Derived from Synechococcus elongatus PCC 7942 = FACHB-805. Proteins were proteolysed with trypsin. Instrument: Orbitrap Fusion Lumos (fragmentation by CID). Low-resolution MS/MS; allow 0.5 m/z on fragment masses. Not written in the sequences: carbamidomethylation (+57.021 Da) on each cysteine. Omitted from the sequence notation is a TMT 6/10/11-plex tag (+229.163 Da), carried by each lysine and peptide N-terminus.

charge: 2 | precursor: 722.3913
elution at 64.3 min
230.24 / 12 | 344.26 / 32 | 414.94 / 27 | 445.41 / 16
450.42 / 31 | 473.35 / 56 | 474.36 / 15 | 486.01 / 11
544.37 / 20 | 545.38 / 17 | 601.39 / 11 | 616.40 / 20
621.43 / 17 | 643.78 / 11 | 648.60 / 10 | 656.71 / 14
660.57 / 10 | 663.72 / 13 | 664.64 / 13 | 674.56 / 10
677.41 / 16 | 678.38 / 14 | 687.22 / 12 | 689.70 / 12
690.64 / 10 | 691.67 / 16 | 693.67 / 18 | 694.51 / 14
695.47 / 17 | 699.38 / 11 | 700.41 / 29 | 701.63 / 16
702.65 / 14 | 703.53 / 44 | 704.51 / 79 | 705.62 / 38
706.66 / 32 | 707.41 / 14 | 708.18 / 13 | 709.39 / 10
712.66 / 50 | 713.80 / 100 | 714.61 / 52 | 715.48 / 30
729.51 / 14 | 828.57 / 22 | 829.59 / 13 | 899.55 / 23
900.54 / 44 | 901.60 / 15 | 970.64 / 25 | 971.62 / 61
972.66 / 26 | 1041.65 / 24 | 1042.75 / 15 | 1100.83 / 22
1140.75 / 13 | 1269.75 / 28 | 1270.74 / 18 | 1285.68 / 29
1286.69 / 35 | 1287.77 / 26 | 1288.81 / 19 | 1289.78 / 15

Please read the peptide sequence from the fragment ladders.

With m/z 722.3913 and charge 2+, the precursor has a neutral mass of 1442.768 Da.

Here is the y series, read from the C-terminus and starting from water plus a proton (19.018):
y? 474.36: +455.34 = an unassigned stretch
y? 545.38: +71.02 = A
y? 616.40: +71.02 = A
y? 729.51: +113.11 = L/I
y? 900.54: +171.03 = a gap that may be G + N (this step gives no order)
y? 971.62: +71.08 = A
Last y ion to MH+: 472.16 = a gap that may be D + Q, or E + N, or G + W, or R + S, after taking off the terminal +229.16 (this step gives no order)

b series read N-terminus first; origin at a proton (1.007):
b1 344.26: +343.25 = N with the terminal +229.16
b2 473.35: +129.09 = E
b3 544.37: +71.02 = A
b4 601.39: +57.02 = G
b6 828.57: +227.18 = a gap that may be A + R, or L/I + N, or Q + V (this step gives no order)
b7 899.55: +70.98 = A
b8 970.64: +71.09 = A
b9 1041.65: +71.01 = A
b10 1140.75: +99.10 = V
b11 1269.75: +129.00 = E
From: last b ion; to: whole peptide (MH+ - H2O); difference: 156.01 = R

b 601.39 plus y 729.51 differs from the neutral mass plus two protons by 113.88 = N

Matched peptide: NEAGNIAAAVER. Calculated mass: 1442.768 Da. The mass differences alone cannot distinguish L from I.

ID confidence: 99%
Peaks accounted for: {"344.26": "b1", "445.41": "a2", "473.35": "b2", "474.36": "y4", "544.37": "b3", "545.38": "y5", "601.39": "b4", "616.40": "y6", "713.80": "prec-18^2+", "729.51": "y7", "828.57": "b6", "829.59": "b6 isotope", "899.55": "b7", "900.54": "y9", "901.60": "y9 isotope", "970.64": "b8", "971.62": "y10", "972.66": "y10 isotope", "1041.65": "b9", "1042.75": "b9 isotope", "1140.75": "b10", "1269.75": "b11", "1270.74": "b11 isotope"}